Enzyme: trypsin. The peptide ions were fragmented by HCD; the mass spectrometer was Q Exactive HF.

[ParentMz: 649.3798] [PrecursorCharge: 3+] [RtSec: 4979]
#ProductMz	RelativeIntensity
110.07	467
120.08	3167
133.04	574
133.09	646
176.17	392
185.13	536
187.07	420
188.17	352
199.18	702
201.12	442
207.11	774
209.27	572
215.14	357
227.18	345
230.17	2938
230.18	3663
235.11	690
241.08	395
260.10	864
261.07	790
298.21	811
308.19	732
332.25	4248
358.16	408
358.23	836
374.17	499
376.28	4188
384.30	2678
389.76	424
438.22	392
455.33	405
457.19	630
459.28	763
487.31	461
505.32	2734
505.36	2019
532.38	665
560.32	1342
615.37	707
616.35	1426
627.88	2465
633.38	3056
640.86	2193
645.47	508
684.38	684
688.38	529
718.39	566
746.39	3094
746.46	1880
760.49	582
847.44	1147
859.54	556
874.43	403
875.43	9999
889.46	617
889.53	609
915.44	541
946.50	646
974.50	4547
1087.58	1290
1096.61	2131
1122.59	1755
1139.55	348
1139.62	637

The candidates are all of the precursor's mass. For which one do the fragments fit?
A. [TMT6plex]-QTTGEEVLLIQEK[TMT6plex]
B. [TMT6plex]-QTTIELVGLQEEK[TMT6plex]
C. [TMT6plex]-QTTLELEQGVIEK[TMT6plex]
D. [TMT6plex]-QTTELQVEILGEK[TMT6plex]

Answer: A ([TMT6plex]-QTTGEEVLLIQEK[TMT6plex]). Ion matches (b and y): 12 for A, 5 for B, 5 for C and 5 for D.

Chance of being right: 99%
Peak annotations: 376.28 -> y1+ | 505.32 -> y2+ | 633.38 -> y3+ | 746.46 -> y4+ | 859.54 -> y5+ | 358.23 -> b1+ | 459.28 -> b2+ | 560.32 -> b3+ | 746.39 -> b5+ | 875.43 -> b6+ | 974.50 -> b7+ | 1087.58 -> b8+ | 487.31 -> y2-H2O+ | 615.37 -> y3-H2O+ | 616.35 -> y3-NH3+ | 308.19 -> y3-H2O++ | 718.39 -> a5+ | 847.44 -> a6+ | 946.50 -> a7+ | 187.07 -> internal-GE | 199.18 -> internal-LL-CO | 227.18 -> internal-LL | 358.16 -> internal-EEV | 230.17 -> cleaved tag